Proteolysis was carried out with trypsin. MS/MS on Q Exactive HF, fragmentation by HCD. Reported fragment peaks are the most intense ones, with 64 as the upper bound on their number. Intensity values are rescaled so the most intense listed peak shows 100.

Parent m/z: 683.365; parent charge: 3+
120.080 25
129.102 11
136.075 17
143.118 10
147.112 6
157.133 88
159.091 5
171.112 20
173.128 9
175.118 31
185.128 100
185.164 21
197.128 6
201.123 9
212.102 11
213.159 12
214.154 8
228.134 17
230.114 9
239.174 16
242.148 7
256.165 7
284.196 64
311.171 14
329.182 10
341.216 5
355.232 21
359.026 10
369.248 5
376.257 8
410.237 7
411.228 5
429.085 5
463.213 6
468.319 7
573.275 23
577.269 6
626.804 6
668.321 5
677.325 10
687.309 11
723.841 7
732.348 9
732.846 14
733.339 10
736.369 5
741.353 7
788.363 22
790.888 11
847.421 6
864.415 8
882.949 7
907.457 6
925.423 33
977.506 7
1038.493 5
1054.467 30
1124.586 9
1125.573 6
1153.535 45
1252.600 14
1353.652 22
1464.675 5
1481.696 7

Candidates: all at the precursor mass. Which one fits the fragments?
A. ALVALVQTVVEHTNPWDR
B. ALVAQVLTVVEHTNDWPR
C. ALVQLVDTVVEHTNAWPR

The answer is ALVALVQTVVEHTNPWDR, option A. A count of matched b and y ions gives 22 for A, 18 for B and 4 for C.

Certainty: 99%
Ion assignments: 143.12 is int. VA-CO, 157.13 is a2, 159.09 is Imm-W, 171.11 is int. VA, 173.13 is int. TV-CO, 175.12 is y1, 185.13 is b2, 185.16 is int. LV-CO, 201.12 is int. TV, 212.10 is int. NP, 213.16 is int. LV, 228.13 is int. VQ, 230.11 is int. QT, 284.20 is b3, 311.17 is int. VQT-H2O, 329.18 is int. VQT, 341.22 is int. LVQ, 355.23 is b4, 463.21 is y7++, 468.32 is b5, 573.28 is y4, 577.27 is y9++, 626.80 is y10++, 668.32 is y11-H2O++, 677.33 is y11++, 687.31 is y5, 732.35 is y12-H2O++, 732.85 is y12-NH3++, 741.35 is y12++, 788.36 is y6, 790.89 is y13++, 847.42 is y14++, 882.95 is y15++, 925.42 is y7, 1054.47 is y8, 1153.54 is y9, 1252.60 is y10, 1353.65 is y11, 1464.68 is y12-NH3, 1481.70 is y12